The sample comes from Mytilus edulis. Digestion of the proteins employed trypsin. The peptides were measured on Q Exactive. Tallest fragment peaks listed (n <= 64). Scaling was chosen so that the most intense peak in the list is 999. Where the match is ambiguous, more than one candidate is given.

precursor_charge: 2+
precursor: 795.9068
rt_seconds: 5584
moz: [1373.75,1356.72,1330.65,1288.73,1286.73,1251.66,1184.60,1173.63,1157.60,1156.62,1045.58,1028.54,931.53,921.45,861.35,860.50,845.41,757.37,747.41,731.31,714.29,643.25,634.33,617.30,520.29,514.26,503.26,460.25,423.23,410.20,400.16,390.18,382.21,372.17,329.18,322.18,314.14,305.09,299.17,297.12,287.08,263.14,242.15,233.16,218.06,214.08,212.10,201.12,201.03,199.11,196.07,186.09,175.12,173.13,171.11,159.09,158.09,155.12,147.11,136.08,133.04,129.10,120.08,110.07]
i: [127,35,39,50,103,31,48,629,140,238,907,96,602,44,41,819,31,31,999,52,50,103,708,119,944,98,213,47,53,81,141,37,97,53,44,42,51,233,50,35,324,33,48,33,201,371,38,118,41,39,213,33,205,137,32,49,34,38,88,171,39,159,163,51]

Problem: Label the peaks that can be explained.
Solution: y6 = 747.41 | y4 = 520.29 | y9 = 1045.58 | y7 = 860.50 | y5 = 634.33 | y10 = 1173.63 | y8 = 931.53 | b3-H2O = 287.08 | y10-NH3 = 1156.62 | b3 = 305.09 | y4-NH3 = 503.26 | y1 = 175.12 | b2 = 218.06 | immonium F = 120.08 | b4-H2O = 400.16 | int. SL-CO = 173.13 | y12 = 1373.75 | y5-NH3 = 617.30 | int. SL = 201.12 | b6-NH3 = 643.25 | y11 = 1286.73 | y9-NH3 = 1028.54 | y3 = 423.23 | b7 = 731.31 | int. QNA = 314.14 | int. NAI = 299.17 | b7-NH3 = 714.29 | int. LQ = 242.15 | int. SLQ = 329.18 | y2 = 322.18 | int. PT = 199.11 | immonium C(cam) = 133.04 | int. NP = 212.10 | y12-NH3 = 1356.72 | y1-NH3 = 158.09 | int. NA = 186.09 | int. PT-CO = 171.11

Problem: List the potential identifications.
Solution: GC[Carbamidomethyl]SLQNAILNPTFR
Reliability: 0.99
Also possible: none

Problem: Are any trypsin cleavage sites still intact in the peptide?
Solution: Zero missed sites.